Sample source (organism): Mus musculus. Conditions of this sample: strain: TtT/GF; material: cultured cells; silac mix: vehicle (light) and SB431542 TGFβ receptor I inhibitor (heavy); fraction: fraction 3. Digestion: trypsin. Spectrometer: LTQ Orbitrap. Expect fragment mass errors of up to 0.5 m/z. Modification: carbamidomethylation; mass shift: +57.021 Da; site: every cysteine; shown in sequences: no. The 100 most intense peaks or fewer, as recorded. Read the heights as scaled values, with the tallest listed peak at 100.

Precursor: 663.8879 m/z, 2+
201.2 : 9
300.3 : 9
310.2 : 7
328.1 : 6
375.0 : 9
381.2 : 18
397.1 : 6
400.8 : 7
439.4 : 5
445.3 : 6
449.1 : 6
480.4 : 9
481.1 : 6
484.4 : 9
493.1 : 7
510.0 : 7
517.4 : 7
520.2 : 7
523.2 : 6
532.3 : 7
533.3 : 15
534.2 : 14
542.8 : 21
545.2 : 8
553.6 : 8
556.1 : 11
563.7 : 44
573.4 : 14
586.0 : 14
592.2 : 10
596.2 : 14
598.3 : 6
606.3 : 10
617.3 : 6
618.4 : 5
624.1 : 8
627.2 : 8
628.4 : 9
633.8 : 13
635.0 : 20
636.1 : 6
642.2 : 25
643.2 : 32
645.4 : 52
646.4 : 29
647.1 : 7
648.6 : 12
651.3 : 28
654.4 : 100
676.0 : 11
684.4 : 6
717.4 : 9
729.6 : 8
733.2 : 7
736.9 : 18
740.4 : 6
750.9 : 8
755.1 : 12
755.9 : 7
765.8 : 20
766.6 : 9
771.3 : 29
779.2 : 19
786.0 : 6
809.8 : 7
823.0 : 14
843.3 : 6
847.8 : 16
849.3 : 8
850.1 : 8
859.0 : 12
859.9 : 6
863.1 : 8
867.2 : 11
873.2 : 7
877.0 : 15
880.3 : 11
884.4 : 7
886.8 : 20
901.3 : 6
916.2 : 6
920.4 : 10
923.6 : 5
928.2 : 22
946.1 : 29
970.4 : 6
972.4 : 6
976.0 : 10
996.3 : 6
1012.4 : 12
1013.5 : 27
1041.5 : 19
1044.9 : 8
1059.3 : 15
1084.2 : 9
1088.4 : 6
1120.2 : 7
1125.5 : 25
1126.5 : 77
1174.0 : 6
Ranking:
1. TVLELQYVLDK[Label:13C(6)] (confidence 99%)
Formula: C55[13C]6H101N13O19
Precursor error: +5.6 ppm
Share of listed intensity explained: 30%
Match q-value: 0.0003
Source protein: Caprin-1 (Caprin1, Q60865)
Precursor neutral mass: 1325.761 Da
Fragment ions: 201.2 -> b2+, 381.2 -> y3+, 556.1 -> b5+, 563.7 -> y9++, 643.2 -> y5+, 654.4 -> precursor-H2O++, 684.4 -> b6+, 771.3 -> y6+, 884.4 -> y7+, 996.3 -> y8-NH3+, 1013.5 -> y8+, 1041.5 -> b9-H2O+, 1059.3 -> b9+, 1126.5 -> y9+